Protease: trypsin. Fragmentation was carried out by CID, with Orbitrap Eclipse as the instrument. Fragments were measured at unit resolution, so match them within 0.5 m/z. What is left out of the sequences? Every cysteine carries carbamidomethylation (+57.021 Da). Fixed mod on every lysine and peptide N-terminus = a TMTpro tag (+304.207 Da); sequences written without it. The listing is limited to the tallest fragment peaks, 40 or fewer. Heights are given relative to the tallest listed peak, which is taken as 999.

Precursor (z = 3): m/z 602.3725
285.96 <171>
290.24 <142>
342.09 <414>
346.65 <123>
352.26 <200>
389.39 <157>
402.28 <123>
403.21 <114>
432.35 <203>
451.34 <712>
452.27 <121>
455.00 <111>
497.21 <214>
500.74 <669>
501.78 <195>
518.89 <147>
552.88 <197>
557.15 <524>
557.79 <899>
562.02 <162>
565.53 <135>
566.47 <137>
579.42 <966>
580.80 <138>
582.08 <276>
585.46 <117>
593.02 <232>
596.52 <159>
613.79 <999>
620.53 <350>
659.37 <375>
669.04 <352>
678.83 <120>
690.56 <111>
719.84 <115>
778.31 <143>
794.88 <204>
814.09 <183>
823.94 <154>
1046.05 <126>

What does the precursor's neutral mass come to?
1804.096 Da, found by subtracting 1.00728 from the m/z and multiplying the difference by 3.

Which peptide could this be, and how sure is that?
AIGLPEDLIQK
Reliability: confident, 99%

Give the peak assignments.
ion	m/z
y2^2+	290.24
y1	451.34
y1 13C	452.27
b7^2+	500.74
b8^2+	557.79
y2	579.42
precursor-18^3+	596.52
b9^2+	613.79
b4 or y9^2+	659.37
b10-18^2+	669.04